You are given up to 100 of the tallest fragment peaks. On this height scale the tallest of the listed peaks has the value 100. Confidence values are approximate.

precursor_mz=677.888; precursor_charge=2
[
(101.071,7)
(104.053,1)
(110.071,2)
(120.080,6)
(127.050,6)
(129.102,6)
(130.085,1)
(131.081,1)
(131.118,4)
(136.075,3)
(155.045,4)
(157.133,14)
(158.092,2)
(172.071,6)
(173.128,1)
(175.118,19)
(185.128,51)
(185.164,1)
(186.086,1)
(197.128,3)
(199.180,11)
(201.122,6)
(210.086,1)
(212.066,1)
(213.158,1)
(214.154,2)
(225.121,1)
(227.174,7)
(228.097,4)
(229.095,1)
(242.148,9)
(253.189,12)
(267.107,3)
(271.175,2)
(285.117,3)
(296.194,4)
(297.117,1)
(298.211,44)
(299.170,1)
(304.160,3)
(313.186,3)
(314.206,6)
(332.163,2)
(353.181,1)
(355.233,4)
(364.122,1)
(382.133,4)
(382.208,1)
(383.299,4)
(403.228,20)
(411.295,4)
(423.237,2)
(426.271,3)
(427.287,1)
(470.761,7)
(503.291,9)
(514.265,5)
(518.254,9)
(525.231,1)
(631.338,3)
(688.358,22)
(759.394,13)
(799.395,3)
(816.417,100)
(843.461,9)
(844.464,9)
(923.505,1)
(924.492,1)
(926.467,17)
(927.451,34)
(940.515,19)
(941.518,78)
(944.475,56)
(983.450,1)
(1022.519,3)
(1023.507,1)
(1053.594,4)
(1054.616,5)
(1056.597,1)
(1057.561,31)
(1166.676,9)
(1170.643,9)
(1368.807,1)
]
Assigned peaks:
* 175.118 = y1
* 304.160 = y2
* 403.228 = y3
* 518.254 = y4
* 631.338 = y5
* 688.358 = y6
* 759.394 = y7
* 816.417 = y8
* 944.475 = y9
* 1057.561 = y10
* 1170.643 = y11
* 185.128 = b2
* 298.211 = b3
* 411.295 = b4
* 158.092 = y1-17
* 799.395 = y8-17
* 926.467 = y9-18
* 927.451 = y9-17
* 157.133 = a2
* 383.299 = a4
* 186.086 = int. QG
* 199.180 = int. LL-28
* 214.154 = int. LQ-28
* 227.174 = int. LL
* 242.148 = int. LQ
* 299.170 = int. LQG
* 355.233 = int. LLQ
* 426.271 = int. ALLQ
* 101.071 = imm. Q
Rank 1: LALLQGAGLDVER
Probability: 99%
Lower-ranked matches: -
Molecular formula: C59H103N17O19
Monoisotopic mass: 1353.7616 Da
Cleavages seen: 11 of 12
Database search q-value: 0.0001
Source protein: F-BAR and double SH3 domains protein 1 (FCHSD1, Q86WN1)
Position in protein: 393-405

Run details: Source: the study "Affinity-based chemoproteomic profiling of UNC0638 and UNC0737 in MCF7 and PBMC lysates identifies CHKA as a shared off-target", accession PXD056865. Sample origin: Homo sapiens. Sample details: strain: peripheral blood mononuclear cells; material: whole cell lysate; extract: affinity pull-down on immobilised UNC0965 (biotinylated UNC0638). Enzyme: trypsin. The mass spectrometer was Q Exactive. Fragment peaks have been charge-reduced to 1+ wherever their charge could be determined.